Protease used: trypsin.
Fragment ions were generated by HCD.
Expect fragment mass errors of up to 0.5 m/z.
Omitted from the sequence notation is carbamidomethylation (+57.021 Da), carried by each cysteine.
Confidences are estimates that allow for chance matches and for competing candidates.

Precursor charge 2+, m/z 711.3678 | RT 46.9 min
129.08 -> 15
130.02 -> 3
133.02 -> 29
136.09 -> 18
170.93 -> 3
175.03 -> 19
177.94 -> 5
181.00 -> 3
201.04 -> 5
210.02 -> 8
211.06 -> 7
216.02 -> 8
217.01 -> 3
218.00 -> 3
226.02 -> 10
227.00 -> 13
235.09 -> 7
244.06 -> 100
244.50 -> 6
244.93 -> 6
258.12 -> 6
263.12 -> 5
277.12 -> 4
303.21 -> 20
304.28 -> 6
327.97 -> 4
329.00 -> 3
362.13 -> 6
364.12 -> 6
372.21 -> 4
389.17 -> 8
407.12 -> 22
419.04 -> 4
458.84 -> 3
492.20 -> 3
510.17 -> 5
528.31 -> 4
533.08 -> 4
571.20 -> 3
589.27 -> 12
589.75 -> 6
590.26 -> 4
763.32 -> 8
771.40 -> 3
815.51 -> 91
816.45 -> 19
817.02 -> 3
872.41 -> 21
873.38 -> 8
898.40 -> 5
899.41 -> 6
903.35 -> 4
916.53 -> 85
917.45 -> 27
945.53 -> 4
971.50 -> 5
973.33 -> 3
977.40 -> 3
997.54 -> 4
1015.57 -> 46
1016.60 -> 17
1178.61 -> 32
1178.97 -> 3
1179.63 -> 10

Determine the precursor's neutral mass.
M = (m/z − 1.00728) × 2 = 1420.721 Da.

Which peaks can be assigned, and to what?
175.03,y1
815.51,y7
916.53,y8
458.84,y8^2+
1015.57,y9
1178.61,y10
244.06,b2
407.12,b3
372.21,y3-NH3
898.40,y8-H2O
899.41,y8-NH3
997.54,y9-H2O
226.02,b2-H2O
227.00,b2-NH3
216.02,a2
589.27,y5 or b5-H2O
136.09,immonium Y
816.45,y7 M+1
1016.60,y9 M+1

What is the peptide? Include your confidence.
1. DQYVTPETVTIR [99%]